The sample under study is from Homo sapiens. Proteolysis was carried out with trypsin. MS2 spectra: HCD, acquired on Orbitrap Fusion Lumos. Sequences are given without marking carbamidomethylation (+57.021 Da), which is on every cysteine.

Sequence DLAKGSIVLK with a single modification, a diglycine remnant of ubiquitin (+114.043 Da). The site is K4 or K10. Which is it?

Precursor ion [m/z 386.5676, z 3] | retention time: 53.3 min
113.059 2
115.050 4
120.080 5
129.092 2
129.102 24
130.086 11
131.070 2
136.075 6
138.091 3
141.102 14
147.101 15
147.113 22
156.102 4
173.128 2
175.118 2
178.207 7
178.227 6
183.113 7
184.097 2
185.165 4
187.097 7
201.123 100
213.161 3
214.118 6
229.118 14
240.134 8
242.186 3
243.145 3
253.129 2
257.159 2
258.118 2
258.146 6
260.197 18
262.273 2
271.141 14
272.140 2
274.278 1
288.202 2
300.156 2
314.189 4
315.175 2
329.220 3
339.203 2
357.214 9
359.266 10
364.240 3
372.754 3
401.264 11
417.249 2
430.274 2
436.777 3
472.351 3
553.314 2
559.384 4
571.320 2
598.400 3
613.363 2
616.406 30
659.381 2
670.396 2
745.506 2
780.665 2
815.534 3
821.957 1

Ion evidence (y1 at 147.113, y2 at 260.197 and y6 at 616.406) fits K4, not K10. The modification lies on K4, hence DLAK[GG]GSIVLK.

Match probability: 99%
Explained peaks:
- 147.113: y1
- 260.197: y2
- 359.266: y3
- 472.351: y4
- 559.384: y5
- 616.406: y6
- 229.118: b2
- 300.156: b3
- 129.102: y1-H2O
- 130.086: y1-NH3
- 242.186: y2-H2O
- 598.400: y6-H2O
- 201.123: a2
- 185.165: internal IV-CO
- 213.161: internal IV
- 240.134: internal GSI-H2O
- 258.146: internal GSI
- 357.214: internal GSIV